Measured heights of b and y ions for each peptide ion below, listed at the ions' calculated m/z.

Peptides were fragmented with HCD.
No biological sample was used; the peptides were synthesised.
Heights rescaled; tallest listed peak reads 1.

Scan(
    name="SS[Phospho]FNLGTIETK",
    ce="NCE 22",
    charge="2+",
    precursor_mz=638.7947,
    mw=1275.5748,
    MZ=[147.113, 248.160, 255.038, 377.203, 402.106, 438.245, 490.287, 511.779, 516.149, 591.335, 629.233, 648.356, 761.440, 875.483, 1022.552],
    I=[0.10, 0.19, 0.02, 0.16, 0.15, 0.02, 0.14, 0.11, 0.11, 0.14, 0.18, 1.00, 0.36, 0.84, 0.09],
    ann=["y1", "y2", "b2", "y3", "b3", "y8^2", "y4", "y9^2", "b4", "y5", "b5", "y6", "y7", "y8", "y9"]
)

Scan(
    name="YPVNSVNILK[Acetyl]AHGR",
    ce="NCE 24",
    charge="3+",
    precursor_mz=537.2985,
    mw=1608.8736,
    MZ=[185.103, 220.622, 232.140, 261.123, 305.675, 360.192, 362.217, 369.199, 418.759, 440.236, 474.235, 475.780, 525.314, 561.267, 568.830, 585.830, 610.342, 625.852, 660.335, 675.386, 689.878, 723.426, 723.912, 774.378, 836.510, 887.462, 950.553, 1000.546],
    I=[0.05, 0.07, 0.12, 0.19, 0.10, 0.10, 0.14, 0.19, 0.05, 0.40, 0.05, 0.12, 0.10, 0.05, 0.26, 0.12, 0.62, 0.83, 0.05, 1.00, 0.07, 0.29, 0.62, 0.26, 0.05, 0.21, 0.10, 0.05],
    ann=["y3^2", "y4^2", "y2", "b2", "y5^2", "b3", "y6^2", "y3", "y7^2", "y4", "b4", "y8^2", "y9^2", "b5", "y10^2", "b10^2", "y5", "y11^2", "b6", "y12^2", "b12^2", "y6", "y13^2", "b7", "y7", "b8", "y8", "b9"]
)

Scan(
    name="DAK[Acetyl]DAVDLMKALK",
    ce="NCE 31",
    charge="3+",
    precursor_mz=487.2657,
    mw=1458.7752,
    MZ=[147.113, 187.071, 260.197, 331.234, 352.230, 357.177, 409.744, 472.204, 494.797, 552.310, 590.369, 637.363, 703.453, 818.480, 917.549, 988.586, 1103.613],
    I=[0.33, 0.51, 0.17, 0.24, 0.19, 0.71, 0.16, 0.12, 0.22, 0.70, 0.44, 0.46, 0.33, 1.00, 0.33, 0.21, 0.14],
    ann=["y1", "b2", "y2", "y3", "y6^2", "b3", "y7^2", "b4", "y9^2", "y10^2", "y5", "y11^2", "y6", "y7", "y8", "y9", "y10"]
)

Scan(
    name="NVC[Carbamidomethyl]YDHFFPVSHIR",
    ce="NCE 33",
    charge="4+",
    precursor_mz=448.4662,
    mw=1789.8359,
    MZ=[175.119, 213.135, 214.119, 256.651, 288.203, 306.185, 354.711, 380.542, 418.884, 425.262, 428.245, 473.239, 512.294, 526.582, 570.309, 611.362, 627.823, 708.415, 855.484, 1002.552],
    I=[0.19, 0.11, 0.07, 0.10, 0.17, 0.02, 0.57, 0.05, 0.04, 0.22, 0.08, 0.06, 1.00, 0.02, 0.05, 0.29, 0.02, 0.58, 0.12, 0.05],
    ann=["y1", "y3^2", "b2", "y4^2", "y2", "y5^2", "y6^2", "y9^3", "y10^3", "y3", "y7^2", "y11^3", "y4", "y12^3", "y9^2", "y5", "y10^2", "y6", "y7", "y8"]
)

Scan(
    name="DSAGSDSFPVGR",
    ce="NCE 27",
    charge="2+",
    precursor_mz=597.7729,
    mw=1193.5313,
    MZ=[175.119, 203.066, 232.140, 274.103, 331.125, 331.209, 418.157, 428.262, 432.714, 496.743, 533.184, 540.259, 575.330, 620.216, 662.362, 767.284, 777.389, 864.421, 921.442, 992.480],
    I=[0.04, 0.20, 0.15, 0.07, 0.19, 0.04, 0.10, 0.93, 0.02, 0.09, 0.04, 0.01, 0.28, 0.04, 0.47, 0.04, 0.49, 0.41, 1.00, 0.21],
    ann=["y1", "b2", "y2", "b3", "b4", "y3", "b5", "y4", "y8^2", "y10^2", "b6", "y11^2", "y5", "b7", "y6", "b8", "y7", "y8", "y9", "y10"]
)

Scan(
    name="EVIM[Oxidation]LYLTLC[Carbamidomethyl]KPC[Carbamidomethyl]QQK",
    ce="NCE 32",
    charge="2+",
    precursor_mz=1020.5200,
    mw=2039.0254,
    MZ=[147.113, 229.118, 342.202, 403.230, 489.238, 563.261, 602.322, 638.331, 660.313, 765.385, 776.405, 788.408, 849.922, 906.464, 948.439, 1061.523, 1162.571, 1275.655, 1438.718, 1551.802],
    I=[0.08, 0.28, 0.20, 0.05, 0.32, 0.07, 0.19, 0.06, 1.00, 0.13, 0.11, 0.22, 0.06, 0.13, 0.53, 0.36, 0.75, 0.62, 0.64, 0.28],
    ann=["y1", "b2", "b3", "y3", "b4", "y4", "b5", "y10^2", "y5", "b6", "y12^2", "y6", "y13^2", "y14^2", "y7", "y8", "y9", "y10", "y11", "y12"]
)

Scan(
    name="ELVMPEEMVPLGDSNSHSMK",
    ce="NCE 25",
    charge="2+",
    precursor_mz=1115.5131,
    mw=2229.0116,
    MZ=[243.134, 342.202, 365.185, 473.243, 699.338, 790.351, 828.381, 879.395, 905.378, 944.916, 959.421, 962.400, 994.450, 1058.490, 1075.484, 1155.542, 1172.536, 1268.626, 1271.605, 1402.645, 1531.688, 1660.731, 1757.783],
    I=[0.16, 0.34, 0.03, 0.06, 0.02, 0.07, 0.07, 0.37, 0.02, 0.21, 0.08, 0.05, 0.03, 0.14, 0.03, 0.03, 1.00, 0.01, 0.14, 0.07, 0.03, 0.03, 0.35],
    ann=["b2", "b3", "y3", "b4", "b6", "y7", "b7", "y16^2", "y8", "y17^2", "b8", "y9", "y18^2", "b9", "y10", "b10", "y11", "b11", "y12", "y13", "y14", "y15", "y16"]
)

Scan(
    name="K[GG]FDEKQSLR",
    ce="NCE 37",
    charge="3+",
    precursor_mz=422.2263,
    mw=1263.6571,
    MZ=[175.119, 288.203, 316.198, 375.235, 380.719, 438.233, 503.294, 505.241, 511.767, 631.389, 760.431, 875.458, 1022.527],
    I=[0.41, 0.13, 0.11, 0.84, 0.10, 0.17, 1.00, 0.04, 0.23, 0.28, 0.24, 0.32, 0.20],
    ann=["y1", "y2", "y5^2", "y3", "y6^2", "y7^2", "y4", "b3", "y8^2", "y5", "y6", "y7", "y8"]
)